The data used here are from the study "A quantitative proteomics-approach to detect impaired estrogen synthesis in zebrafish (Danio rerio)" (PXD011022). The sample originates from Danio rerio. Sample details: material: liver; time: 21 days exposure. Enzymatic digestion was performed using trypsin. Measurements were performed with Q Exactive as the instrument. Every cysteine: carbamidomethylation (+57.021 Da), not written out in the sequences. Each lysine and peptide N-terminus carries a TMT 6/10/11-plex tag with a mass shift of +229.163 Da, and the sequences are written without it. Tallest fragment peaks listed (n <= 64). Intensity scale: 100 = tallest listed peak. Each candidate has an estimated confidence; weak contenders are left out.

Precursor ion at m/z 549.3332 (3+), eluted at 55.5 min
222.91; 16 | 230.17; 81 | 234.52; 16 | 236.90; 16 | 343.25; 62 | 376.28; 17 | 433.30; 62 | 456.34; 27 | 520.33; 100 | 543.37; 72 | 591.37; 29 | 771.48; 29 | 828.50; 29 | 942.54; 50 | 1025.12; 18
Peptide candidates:
1. IISIDGNLASGK: very high, 99%
Elemental formula: C67[13C]8H130N16[15N]2O22
Explained intensity: 89%
Taxon: Danio rerio
Stretches of unproven order: I4-D5
Ion assignments:
222.91; 16 "n/a" | 230.17; 81 "cleaved tag" | 234.52; 16 "n/a" | 236.90; 16 "n/a" | 343.25; 62 "b1" | 376.28; 17 "y1" | 433.30; 62 "y2" | 456.34; 27 "b2" | 520.33; 100 "y3" | 543.37; 72 "b3" | 591.37; 29 "y4" | 771.48; 29 "b5" | 828.50; 29 "b6" | 942.54; 50 "b7" | 1025.12; 18 "n/a"